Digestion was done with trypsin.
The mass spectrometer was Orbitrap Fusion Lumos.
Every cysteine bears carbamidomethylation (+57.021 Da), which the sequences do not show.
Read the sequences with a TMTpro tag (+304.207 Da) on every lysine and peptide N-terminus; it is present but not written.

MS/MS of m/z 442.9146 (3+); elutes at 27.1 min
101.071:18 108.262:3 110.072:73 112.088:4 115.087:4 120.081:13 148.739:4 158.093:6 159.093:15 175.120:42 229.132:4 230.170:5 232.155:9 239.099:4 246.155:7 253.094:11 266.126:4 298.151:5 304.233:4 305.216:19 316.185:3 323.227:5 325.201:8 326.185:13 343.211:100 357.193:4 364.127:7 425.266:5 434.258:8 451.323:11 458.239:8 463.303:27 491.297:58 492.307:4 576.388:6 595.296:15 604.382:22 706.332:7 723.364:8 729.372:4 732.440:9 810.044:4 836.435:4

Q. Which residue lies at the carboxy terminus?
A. Arginine [R].

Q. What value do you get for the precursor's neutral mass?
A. 1325.722 Da = 3 × (m/z − 1.00728).

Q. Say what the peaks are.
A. y1 at 175.12, y2 at 246.16, y3 at 343.21, y4 at 458.24, y5 at 595.30, y5++ at 298.15, y6 at 723.36, y7 at 836.44, b1 at 491.30, b2 at 604.38, b3 at 732.44, y1-NH3 at 158.09, y2-NH3 at 229.13, y3-H2O at 325.20, y3-NH3 at 326.19, y6-NH3 at 706.33, a1 at 463.30, a2 at 576.39, HD internal at 253.09, QH internal at 266.13, immonium Q at 101.07, immonium H at 110.07, immonium R-NH3 at 112.09, immonium W at 159.09, intact tag at 305.22

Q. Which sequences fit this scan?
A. WLQHDPAR
Confidence: 0.99
Next best: none close

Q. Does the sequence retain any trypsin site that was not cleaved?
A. None present.

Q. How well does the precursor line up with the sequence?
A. The m/z should be 442.9128 in theory, so the error is +4.1 ppm.

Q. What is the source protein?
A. Kelch-like protein 26 (Klhl26, Q8BGY4), residues 224 to 231.